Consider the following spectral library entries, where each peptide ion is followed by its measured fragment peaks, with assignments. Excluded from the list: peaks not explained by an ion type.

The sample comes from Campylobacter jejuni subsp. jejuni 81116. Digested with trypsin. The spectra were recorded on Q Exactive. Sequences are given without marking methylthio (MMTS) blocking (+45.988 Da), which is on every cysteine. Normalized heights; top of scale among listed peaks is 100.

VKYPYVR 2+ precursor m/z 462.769
136.076	27% = imm. Y
158.091	3% = y(1)-NH3
175.117	31% = y(1)
211.144	5% = b(2)-NH3
228.170	16% = b(2)
233.128	13% = int(YP-CO)
257.160	8% = y(2)-NH3
261.123	17% = int(YP)
267.655	7% = y(4)++
391.235	14% = b(3)
424.188	4% = int(YPY)
437.252	6% = y(3)
517.278	13% = y(4)-NH3
534.304	100% = y(4)
680.343	10% = y(5)-NH3
697.367	94% = y(5)
825.466	9% = y(6)
Confidence: near certain, 99%

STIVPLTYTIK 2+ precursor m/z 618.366
136.076	10% = imm. Y
147.112	15% = y(1)
161.092	13% = a(2)
169.134	2% = int(VP-CO)
171.076	19% = b(2)-H2O
183.148	17% = int(PL-CO)
189.087	24% = b(2)
197.128	4% = int(VP)
211.144	15% = int(PL)
215.139	7% = int(TI)
237.123	4% = int(TY-CO)
247.108	2% = int(TY-H2O)
260.196	6% = y(2)
265.120	6% = int(TY)
274.177	2% = a(3)
284.160	92% = b(3)-H2O
294.179	15% = int(PLT-H2O)
302.171	26% = b(3)
312.192	20% = int(PLT)
348.155	8% = int(TYT-H2O)
361.243	14% = y(3)
366.167	5% = int(TYT)
373.246	2% = a(4)
401.239	3% = b(4)
409.246	2% = y(7)-H2O++
418.250	17% = y(7)++
475.255	6% = int(PLTY)
506.299	2% = y(4)-H2O
524.307	11% = y(4)
576.302	13% = int(PLTYT)
607.345	3% = y(5)-H2O
625.356	19% = y(5)
689.388	4% = int(PLTYTI)
738.439	9% = y(6)
817.480	7% = y(7)-H2O
835.491	100% = y(7)
934.558	17% = y(8)
1047.640	6% = y(9)
Confidence: near certain, 99%